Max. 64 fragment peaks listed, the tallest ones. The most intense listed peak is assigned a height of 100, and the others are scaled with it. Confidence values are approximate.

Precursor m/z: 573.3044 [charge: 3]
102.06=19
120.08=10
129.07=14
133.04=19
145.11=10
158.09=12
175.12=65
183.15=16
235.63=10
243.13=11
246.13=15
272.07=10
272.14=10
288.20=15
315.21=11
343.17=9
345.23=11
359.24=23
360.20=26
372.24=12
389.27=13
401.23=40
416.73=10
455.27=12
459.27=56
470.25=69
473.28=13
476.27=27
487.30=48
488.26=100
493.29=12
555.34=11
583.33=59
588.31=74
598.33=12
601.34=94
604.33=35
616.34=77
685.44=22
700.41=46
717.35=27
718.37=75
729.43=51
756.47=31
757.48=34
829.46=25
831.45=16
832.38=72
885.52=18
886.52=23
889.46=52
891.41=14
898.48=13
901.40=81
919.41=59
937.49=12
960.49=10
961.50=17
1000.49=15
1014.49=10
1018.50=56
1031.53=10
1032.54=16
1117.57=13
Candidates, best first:
1. (+144.10)-AGQSLVEC(+57.02)LEQALR (0.99)
Mods: an iTRAQ 4-plex tag on the N-terminus and carbamidomethylation on C8
Monoisotopic mass: 1716.8951 Da
Precursor mass error: -2.1 ppm
Explained intensity: 49%
Bonds covered: 11 of 13
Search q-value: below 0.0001
Protein match: Ectonucleoside triphosphate diphosphohydrolase 2 (Entpd2, O55026)
Species: Mus musculus
Measured neutral mass: 1716.891 Da
Marked peaks:
102.06 immonium E
133.04 immonium C(cam)
145.11 cleaved tag
158.09 y1-17
175.12 y1
243.13 int. LE
288.20 y2
359.24 y3
401.23 b3
470.25 b4-18
487.30 y4
488.26 b4
583.33 b5-18
598.33 y5-18
601.34 b5
616.34 y5
700.41 b6
729.43 y6
829.46 b7
889.46 y7
1000.49 y8-18
1018.50 y8
1117.57 y9

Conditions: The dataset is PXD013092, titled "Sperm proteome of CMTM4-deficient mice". Sample species: Mus musculus. The sample: material: sperm; itraq mix: Cmtm4 knockout and wild type. Peptides were generated by digestion with trypsin. Recorded on Q Exactive.